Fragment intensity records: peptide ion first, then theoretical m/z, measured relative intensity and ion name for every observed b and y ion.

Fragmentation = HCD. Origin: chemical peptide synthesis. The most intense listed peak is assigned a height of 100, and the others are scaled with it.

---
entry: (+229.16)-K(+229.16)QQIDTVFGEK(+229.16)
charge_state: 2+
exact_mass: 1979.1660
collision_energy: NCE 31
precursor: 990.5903
mass_to_charge: [1604.90, 1418.84, 1393.75, 1271.77, 1265.69, 1172.70, 1137.64, 1071.66, 1024.55, 956.63, 909.52, 843.55, 808.48, 802.96, 738.43, 715.49, 709.92, 709.41, 636.39, 587.43, 562.34, 536.33, 505.32, 376.28]
ab: [23, 18, 21, 33, 16, 17, 15, 100, 26, 21, 93, 21, 10, 11, 3, 18, 5, 48, 9, 40, 40, 8, 12, 61]
ann: ["b10", "b8", "y10", "b7", "y9", "b6", "y8", "b5", "y7", "b4", "y6", "b3", "y5", "b10²⁺", "b9²⁺", "b2", "b8²⁺", "y4", "b7²⁺", "b1", "y3", "b5²⁺", "y2", "y1"]

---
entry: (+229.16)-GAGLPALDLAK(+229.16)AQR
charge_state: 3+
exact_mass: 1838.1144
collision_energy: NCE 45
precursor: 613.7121
mass_to_charge: [1311.79, 1214.74, 1143.70, 1108.66, 1037.62, 1030.62, 924.54, 915.59, 833.01, 809.51, 802.51, 741.45, 733.46, 731.47, 696.42, 656.40, 625.39, 607.87, 572.36, 528.33, 515.81, 458.30, 415.25, 401.76, 374.21, 366.24, 358.23, 303.18, 287.19, 175.12]
ab: [11, 4, 3, 2, 2, 7, 13, 10, 2, 3, 5, 4, 3, 4, 23, 16, 6, 2, 2, 100, 2, 40, 72, 3, 8, 2, 17, 5, 15, 35]
ann: ["y10", "y9", "y8", "b10", "b9", "y7", "b8", "y6", "b13²⁺", "b7", "y5", "y12²⁺", "b11²⁺", "y4", "b6", "y10²⁺", "b5", "y9²⁺", "y8²⁺", "b4", "y7²⁺", "y6²⁺", "b3", "y5²⁺", "y3", "y4²⁺", "b2", "y2", "b1", "y1"]

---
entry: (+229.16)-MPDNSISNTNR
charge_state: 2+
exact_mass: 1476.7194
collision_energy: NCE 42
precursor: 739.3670
mass_to_charge: [1117.52, 1088.52, 1020.47, 974.48, 905.44, 887.45, 791.40, 774.37, 704.37, 687.33, 591.28, 573.29, 504.25, 458.26, 390.21, 361.21, 289.16, 175.12]
ab: [46, 2, 10, 4, 65, 14, 9, 33, 7, 21, 18, 38, 9, 3, 12, 100, 13, 58]
ann: ["y10", "b8", "y9", "b7", "y8", "b6", "y7", "b5", "y6", "b4", "y5", "b3", "y4", "b2", "y3", "b1", "y2", "y1"]

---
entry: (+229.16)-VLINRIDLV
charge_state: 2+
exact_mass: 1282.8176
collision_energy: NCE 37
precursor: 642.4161
mass_to_charge: [955.59, 842.51, 729.43, 669.45, 583.88, 555.41, 527.33, 469.82, 442.32, 413.28, 329.24, 231.17, 118.09]
ab: [19, 7, 3, 7, 9, 22, 100, 2, 22, 16, 26, 7, 2]
ann: ["y8", "y7", "y6", "b4", "b8²⁺", "b3", "b7²⁺", "b6²⁺", "b2", "b5²⁺", "b1", "y2", "y1"]

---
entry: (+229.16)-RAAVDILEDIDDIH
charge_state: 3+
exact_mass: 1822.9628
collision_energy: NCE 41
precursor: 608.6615
mass_to_charge: [1555.82, 1212.68, 1097.65, 968.61, 855.52, 778.41, 742.44, 720.90, 663.38, 627.41, 612.30, 606.84, 549.33, 528.35, 499.21, 484.81, 457.31, 428.27, 386.27, 384.19, 371.72, 314.21, 269.16, 264.68, 193.64, 156.08]
ab: [2, 7, 2, 3, 8, 9, 28, 7, 1, 2, 1, 53, 14, 2, 3, 15, 1, 17, 3, 2, 100, 2, 13, 3, 1, 95]
ann: ["b12", "b9", "b8", "b7", "b6", "b12²⁺", "b5", "b11²⁺", "b10²⁺", "b4", "y5", "b9²⁺", "b8²⁺", "b3", "y4", "b7²⁺", "b2", "b6²⁺", "b1", "y3", "b5²⁺", "b4²⁺", "y2", "b3²⁺", "b1²⁺", "y1"]

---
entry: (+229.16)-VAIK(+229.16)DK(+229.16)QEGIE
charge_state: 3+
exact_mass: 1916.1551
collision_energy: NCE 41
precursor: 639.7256
mass_to_charge: [1588.93, 1047.55, 985.64, 932.53, 829.02, 800.51, 794.97, 759.45, 702.91, 513.36, 493.33, 435.81, 400.28, 329.24, 261.14, 148.06]
ab: [5, 17, 20, 55, 9, 9, 30, 13, 9, 43, 100, 11, 91, 90, 4, 15]
ann: ["y10", "y7", "b5", "y6", "b9²⁺", "b8²⁺", "y10²⁺", "y9²⁺", "y8²⁺", "b3", "b5²⁺", "b4²⁺", "b2", "b1", "y2", "y1"]

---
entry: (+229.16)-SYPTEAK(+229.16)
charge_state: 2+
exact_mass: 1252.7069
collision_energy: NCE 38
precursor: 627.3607
mass_to_charge: [937.52, 878.45, 807.41, 774.46, 678.37, 677.40, 576.36, 480.27, 447.31, 387.73, 376.28, 317.20]
ab: [22, 10, 20, 100, 6, 12, 11, 68, 42, 5, 39, 63]
ann: ["y6", "b6", "b5", "y5", "b4", "y4", "y3", "b2", "y2", "y5²⁺", "y1", "b1"]

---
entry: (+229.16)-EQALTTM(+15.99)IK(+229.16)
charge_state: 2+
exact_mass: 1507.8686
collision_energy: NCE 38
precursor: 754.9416
mass_to_charge: [1150.67, 1133.61, 1022.61, 1020.52, 951.57, 873.49, 838.49, 772.44, 737.44, 671.39, 636.40, 558.31, 489.36, 487.27, 376.28, 359.21]
ab: [1, 2, 2, 3, 2, 16, 6, 29, 6, 60, 4, 80, 33, 75, 100, 94]
ann: ["y8", "b8", "y7", "b7", "y6", "b6", "y5", "b5", "y4", "b4", "y3", "b3", "y2", "b2", "y1", "b1"]

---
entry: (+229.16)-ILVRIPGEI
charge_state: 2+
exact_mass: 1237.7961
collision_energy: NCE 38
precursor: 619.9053
mass_to_charge: [1107.71, 978.67, 896.56, 824.59, 783.47, 711.51, 684.40, 555.41, 554.36, 528.30, 489.84, 461.33, 456.34, 415.22, 412.80, 356.26, 343.25, 318.17, 261.14, 132.10]
ab: [2, 1, 41, 3, 19, 7, 7, 23, 53, 8, 10, 4, 38, 66, 18, 100, 49, 5, 4, 7]
ann: ["b8", "b7", "y8", "b5", "y7", "b4", "y6", "b3", "b8²⁺", "y5", "b7²⁺", "b6²⁺", "b2", "y4", "b5²⁺", "b4²⁺", "b1", "y3", "y2", "y1"]

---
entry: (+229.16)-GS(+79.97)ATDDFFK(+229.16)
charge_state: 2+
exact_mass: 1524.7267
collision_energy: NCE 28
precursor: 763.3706
mass_to_charge: [1239.55, 1150.47, 1072.55, 1003.40, 1001.51, 900.47, 856.33, 785.44, 741.30, 670.41, 626.27, 525.23, 523.34, 454.19, 376.28, 287.19]
ab: [3, 11, 43, 3, 19, 17, 33, 56, 32, 100, 3, 6, 23, 28, 51, 20]
ann: ["y8", "b8", "y7", "b7", "y6", "y5", "b6", "y4", "b5", "y3", "b4", "b3", "y2", "b2", "y1", "b1"]

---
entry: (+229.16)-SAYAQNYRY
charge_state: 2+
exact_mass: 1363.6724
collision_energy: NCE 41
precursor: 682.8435
mass_to_charge: [1048.48, 1027.50, 977.45, 864.44, 814.38, 750.40, 743.35, 622.34, 615.29, 551.30, 501.25, 388.24, 338.18, 317.20, 182.08]
ab: [23, 20, 14, 43, 27, 60, 6, 94, 7, 100, 10, 59, 20, 37, 8]
ann: ["y8", "b7", "y7", "b6", "y6", "b5", "y5", "b4", "y4", "b3", "y3", "b2", "y2", "b1", "y1"]

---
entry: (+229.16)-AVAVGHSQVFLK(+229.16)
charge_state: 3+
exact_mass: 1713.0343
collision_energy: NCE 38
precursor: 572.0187
mass_to_charge: [1144.67, 950.59, 863.56, 851.49, 764.46, 735.50, 636.43, 627.40, 613.35, 570.38, 544.33, 539.81, 490.28, 489.36, 471.31, 426.25, 400.28, 382.73, 376.28, 301.21]
ab: [1, 14, 9, 3, 6, 32, 78, 100, 3, 30, 2, 15, 38, 48, 37, 49, 15, 40, 53, 8]
ann: ["y8", "y6", "y5", "b7", "b6", "y4", "y3", "b5", "b10²⁺", "b4", "y7²⁺", "b9²⁺", "b8²⁺", "y2", "b3", "b7²⁺", "b2", "b6²⁺", "y1", "b1"]